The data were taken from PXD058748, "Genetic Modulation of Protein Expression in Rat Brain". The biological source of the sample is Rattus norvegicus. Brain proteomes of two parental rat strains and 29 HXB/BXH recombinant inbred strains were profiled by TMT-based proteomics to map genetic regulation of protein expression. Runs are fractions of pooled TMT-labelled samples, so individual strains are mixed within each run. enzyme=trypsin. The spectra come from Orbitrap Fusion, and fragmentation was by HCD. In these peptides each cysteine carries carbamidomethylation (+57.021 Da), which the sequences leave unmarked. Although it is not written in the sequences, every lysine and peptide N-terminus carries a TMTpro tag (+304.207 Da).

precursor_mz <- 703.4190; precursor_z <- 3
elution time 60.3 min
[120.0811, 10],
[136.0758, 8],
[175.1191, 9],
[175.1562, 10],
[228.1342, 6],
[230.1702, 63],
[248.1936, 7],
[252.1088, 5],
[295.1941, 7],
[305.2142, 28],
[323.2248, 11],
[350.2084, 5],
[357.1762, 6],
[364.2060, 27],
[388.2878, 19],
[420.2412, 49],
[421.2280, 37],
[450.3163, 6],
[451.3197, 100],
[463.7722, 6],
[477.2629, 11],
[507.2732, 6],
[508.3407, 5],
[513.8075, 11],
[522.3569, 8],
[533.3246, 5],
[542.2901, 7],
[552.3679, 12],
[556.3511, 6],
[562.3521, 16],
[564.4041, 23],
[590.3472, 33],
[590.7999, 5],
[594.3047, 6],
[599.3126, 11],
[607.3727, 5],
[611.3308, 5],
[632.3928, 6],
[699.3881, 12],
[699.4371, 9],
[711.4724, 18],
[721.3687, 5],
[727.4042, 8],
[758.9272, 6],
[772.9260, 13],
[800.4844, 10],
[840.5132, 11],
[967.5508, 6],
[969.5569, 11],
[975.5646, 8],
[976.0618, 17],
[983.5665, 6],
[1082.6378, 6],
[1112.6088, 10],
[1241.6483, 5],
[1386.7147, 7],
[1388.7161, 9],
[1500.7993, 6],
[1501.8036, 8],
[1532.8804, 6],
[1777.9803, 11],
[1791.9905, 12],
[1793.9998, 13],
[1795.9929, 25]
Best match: DSSKLEEFIK
Probability correct: 0.99
Molecular formula: C77[13C]21H161N15[15N]6O28 | Calculated mass: 2107.2347 Da | Stretches of unproven order: none
Fragment matches: 120.0811: F immonium, 305.2142: cleaved tag, 420.2412: b_1, 451.3197: y_1, 507.2732: b_2, 513.8075: b_4²⁺, 564.4041: y_2, 594.3047: b_3, 607.3727: int SSK, 699.3881: b_7²⁺, 711.4724: y_3, 772.9260: b_8²⁺, 840.5132: y_4, 969.5569: y_5, 1082.6378: y_6